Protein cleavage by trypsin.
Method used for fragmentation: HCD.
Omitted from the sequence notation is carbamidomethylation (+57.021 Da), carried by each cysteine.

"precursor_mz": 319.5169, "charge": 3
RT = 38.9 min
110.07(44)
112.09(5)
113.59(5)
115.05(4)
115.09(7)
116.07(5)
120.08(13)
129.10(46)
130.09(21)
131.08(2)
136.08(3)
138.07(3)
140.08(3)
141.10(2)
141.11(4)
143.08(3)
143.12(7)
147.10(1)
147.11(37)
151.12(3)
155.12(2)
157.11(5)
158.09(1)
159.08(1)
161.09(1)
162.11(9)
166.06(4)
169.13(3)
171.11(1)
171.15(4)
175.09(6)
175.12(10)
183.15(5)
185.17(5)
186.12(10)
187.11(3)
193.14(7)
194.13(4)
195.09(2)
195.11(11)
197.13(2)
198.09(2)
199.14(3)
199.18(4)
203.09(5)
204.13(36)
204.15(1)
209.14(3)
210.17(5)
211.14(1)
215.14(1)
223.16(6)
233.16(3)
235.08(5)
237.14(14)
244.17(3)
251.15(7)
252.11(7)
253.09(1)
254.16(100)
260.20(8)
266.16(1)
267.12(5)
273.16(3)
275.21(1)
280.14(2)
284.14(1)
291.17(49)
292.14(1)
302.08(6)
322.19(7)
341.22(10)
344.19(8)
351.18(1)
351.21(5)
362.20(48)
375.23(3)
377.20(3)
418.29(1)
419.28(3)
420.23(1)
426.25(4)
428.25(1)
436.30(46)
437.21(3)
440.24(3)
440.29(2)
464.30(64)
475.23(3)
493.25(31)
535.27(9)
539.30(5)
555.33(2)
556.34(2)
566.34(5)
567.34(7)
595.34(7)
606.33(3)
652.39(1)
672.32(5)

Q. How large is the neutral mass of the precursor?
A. The neutral mass is 955.529 Da, from (m/z − 1.00728) × 3.

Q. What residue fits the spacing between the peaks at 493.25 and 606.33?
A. A residue mass of 113.08, that of leucine or isoleucine (L/I), matches the observed gap of 113.08.

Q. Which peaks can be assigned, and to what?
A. 147.11 is y1, 204.13 is y2, 291.17 is y3, 362.20 is y4, 493.25 is y5, 606.33 is y6, 254.16 is b2, 351.21 is b3, 464.30 is b4, 595.34 is b5, 129.10 is y1-H2O, 130.09 is y1-NH3, 186.12 is y2-H2O, 187.11 is y2-NH3, 273.16 is y3-H2O, 344.19 is y4-H2O, 475.23 is y5-H2O, 237.14 is b2-NH3, 436.30 is a4, 567.34 is a5, 131.08 is internal AS-CO, 159.08 is internal AS, 175.09 is internal MA-CO, 183.15 is internal PL-CO, 195.11 is internal PP, 203.09 is internal MA, 211.14 is internal PL, 112.09 is imm. R-NH3

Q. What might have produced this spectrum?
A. RPPLMASGK
Confidence in the match: confident, 99%

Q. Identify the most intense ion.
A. m/z 254.16 is due to b2, that is, the first 2 residues (RP), charge 1+.